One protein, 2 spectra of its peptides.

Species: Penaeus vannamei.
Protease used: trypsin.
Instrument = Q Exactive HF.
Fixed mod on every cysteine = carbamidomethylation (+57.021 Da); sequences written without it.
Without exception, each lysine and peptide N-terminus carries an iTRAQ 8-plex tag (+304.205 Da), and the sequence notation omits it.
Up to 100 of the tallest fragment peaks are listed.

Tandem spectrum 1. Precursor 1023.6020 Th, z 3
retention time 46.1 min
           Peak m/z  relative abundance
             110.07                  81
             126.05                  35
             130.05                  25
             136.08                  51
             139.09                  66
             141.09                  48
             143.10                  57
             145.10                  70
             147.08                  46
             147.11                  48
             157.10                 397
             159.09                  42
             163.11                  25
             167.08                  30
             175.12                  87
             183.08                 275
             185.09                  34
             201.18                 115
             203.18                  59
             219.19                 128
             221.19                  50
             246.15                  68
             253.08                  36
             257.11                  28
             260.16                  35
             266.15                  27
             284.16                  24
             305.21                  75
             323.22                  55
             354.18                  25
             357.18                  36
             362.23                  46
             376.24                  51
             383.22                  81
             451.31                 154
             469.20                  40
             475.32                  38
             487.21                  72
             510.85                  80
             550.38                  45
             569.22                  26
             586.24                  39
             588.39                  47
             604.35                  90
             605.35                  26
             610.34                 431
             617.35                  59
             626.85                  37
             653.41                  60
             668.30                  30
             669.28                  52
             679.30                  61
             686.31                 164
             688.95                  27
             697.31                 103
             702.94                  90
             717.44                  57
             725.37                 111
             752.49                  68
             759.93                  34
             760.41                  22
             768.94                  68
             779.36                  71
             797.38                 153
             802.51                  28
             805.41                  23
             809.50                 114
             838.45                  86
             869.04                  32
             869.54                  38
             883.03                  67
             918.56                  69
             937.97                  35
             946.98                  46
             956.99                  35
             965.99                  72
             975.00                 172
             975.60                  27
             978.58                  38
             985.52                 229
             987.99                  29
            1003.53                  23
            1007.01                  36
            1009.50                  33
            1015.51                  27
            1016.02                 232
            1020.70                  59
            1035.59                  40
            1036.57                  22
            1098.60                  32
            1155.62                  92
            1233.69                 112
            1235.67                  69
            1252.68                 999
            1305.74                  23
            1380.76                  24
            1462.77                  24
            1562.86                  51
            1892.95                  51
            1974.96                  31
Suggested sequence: GILKPGMVVNFAPTGPTTEVK
Confidence in the match: 99%
Fragment ions: b1 at 362.23; y1 at 451.31; b2 at 475.32; b4(2+) at 510.85; y2 at 550.38; b3 at 588.39; y9(2+) at 617.35; b7(2+) at 653.41; b8(2+) at 702.94; b9(2+) at 752.49; b10(2+) at 809.50; b11(2+) at 883.03; b12(2+) at 918.56; y6 at 978.58; b4 at 1020.70; y7 at 1035.59; y9 at 1233.69

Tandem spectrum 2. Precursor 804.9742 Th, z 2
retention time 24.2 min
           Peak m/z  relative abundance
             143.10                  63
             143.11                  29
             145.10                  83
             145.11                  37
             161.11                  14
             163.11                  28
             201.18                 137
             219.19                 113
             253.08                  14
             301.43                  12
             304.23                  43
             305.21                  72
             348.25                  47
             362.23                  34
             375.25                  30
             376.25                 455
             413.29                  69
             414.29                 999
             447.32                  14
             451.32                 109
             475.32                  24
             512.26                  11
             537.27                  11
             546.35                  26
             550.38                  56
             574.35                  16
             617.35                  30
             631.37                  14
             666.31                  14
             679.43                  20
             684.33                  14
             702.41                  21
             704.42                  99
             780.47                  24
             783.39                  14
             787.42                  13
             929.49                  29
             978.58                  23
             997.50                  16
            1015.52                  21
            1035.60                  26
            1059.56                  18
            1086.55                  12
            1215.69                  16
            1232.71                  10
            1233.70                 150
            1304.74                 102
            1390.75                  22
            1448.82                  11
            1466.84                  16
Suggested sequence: APTGPTTEVK
Confidence in the match: 99%
Fragment ions: whole tag at 305.21; a1 at 348.25; b1 at 376.25; y1 at 451.32; a3 at 546.35; y2 at 550.38; b3 at 574.35; y9(2+) at 617.35; b4 at 631.37; y3 at 679.43; y4 at 780.47; y6 at 978.58; y7 at 1035.60; b8 at 1059.56; y9-H2O at 1215.69; y9 at 1233.70

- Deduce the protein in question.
  Elongation factor 1-alpha (EF1A, E3T0W9).

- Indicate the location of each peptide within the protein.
  GILKPGMVVNFAPTGPTTEVK (270-290), APTGPTTEVK (281-290).

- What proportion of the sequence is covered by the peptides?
  21 of its 461 residues (5%).